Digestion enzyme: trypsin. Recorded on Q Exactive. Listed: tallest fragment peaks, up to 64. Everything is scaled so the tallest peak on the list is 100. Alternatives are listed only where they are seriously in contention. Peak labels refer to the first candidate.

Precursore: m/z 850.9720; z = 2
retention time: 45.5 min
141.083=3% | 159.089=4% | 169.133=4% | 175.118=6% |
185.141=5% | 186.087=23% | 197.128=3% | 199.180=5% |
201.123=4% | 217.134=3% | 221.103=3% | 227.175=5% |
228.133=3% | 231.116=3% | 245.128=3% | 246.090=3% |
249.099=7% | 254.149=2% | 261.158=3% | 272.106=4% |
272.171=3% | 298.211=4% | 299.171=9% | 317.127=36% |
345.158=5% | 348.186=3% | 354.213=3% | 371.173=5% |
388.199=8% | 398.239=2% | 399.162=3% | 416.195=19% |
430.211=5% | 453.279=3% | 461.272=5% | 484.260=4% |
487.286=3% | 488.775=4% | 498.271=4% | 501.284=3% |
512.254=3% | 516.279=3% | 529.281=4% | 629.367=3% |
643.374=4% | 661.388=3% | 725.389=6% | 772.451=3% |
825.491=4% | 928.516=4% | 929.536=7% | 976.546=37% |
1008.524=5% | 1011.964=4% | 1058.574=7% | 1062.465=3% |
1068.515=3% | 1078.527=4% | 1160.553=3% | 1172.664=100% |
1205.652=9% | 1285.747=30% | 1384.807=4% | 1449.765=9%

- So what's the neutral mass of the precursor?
  In daltons, 1699.929, from (m/z − 1.00728) × 2.

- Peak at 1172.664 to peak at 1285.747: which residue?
  The distance between the peaks is 113.083, which fits the residue mass of leucine or isoleucine (L/I), 113.084.

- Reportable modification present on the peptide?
  No reportable modification.

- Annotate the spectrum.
  169.13	internal PV-CO
186.09	b2
197.13	internal PV
201.12	internal TV
231.12	internal MV
246.09	internal NM
261.16	y3
317.13	b3
345.16	internal NMV
348.19	y4
388.20	a4
399.16	b4-NH3
416.20	b4
461.27	y5
488.78	y10(2+)
501.28	a5
512.25	b5-NH3
516.28	internal PAFTV
529.28	b5
629.37	internal PAFTVL
643.37	y13(2+)
661.39	y7
725.39	b7
976.55	y10
1058.57	y11-NH3
1172.66	y12
1285.75	y13
1384.81	y14

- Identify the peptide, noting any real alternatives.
  ANMVLPVPAFTVLSGGK [99%]

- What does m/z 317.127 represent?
  At m/z 317.127 the ion is b3, which denotes the first 3 residues (ANM), charge 1+.

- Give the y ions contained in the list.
  y3, y4, y5, y7, y10, y12, y13 and y14.